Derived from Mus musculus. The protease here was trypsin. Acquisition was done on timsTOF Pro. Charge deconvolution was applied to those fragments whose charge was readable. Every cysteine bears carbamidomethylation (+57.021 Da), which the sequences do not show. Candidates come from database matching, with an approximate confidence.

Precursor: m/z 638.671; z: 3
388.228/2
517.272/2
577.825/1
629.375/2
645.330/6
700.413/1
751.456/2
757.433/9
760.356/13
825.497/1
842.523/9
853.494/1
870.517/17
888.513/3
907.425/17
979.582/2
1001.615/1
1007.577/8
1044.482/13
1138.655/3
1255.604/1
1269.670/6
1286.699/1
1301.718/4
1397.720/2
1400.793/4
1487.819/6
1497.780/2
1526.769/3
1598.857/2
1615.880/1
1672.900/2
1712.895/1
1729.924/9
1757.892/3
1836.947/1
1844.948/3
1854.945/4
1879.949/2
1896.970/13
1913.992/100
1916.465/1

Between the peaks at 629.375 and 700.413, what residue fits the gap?
The peaks are 71.038 apart, matching alanine (A) with residue mass 71.037.

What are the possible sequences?
RPYVIAGLHFDQEVNR [99%]

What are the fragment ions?
388.228 -> y3, 517.272 -> y4, 577.825 -> b10++, 629.375 -> b5, 645.330 -> y5, 700.413 -> b6, 757.433 -> b7, 760.356 -> y6, 842.523 -> a8, 853.494 -> b8-NH3, 870.517 -> b8, 907.425 -> y7, 979.582 -> a9, 1007.577 -> b9, 1044.482 -> y8, 1269.670 -> b11, 1397.720 -> b12, 1497.780 -> y13, 1526.769 -> b13, 1757.892 -> y15, 1913.992 -> parent

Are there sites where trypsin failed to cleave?
It has none.

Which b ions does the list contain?
b5, b6, b7, b8, b9, b10, b11, b12 and b13.

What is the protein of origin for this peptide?
Ethanolamine-phosphate cytidylyltransferase (Pcyt2, Q922E4), residues 260 to 275; number of other genes with the same peptide: 1.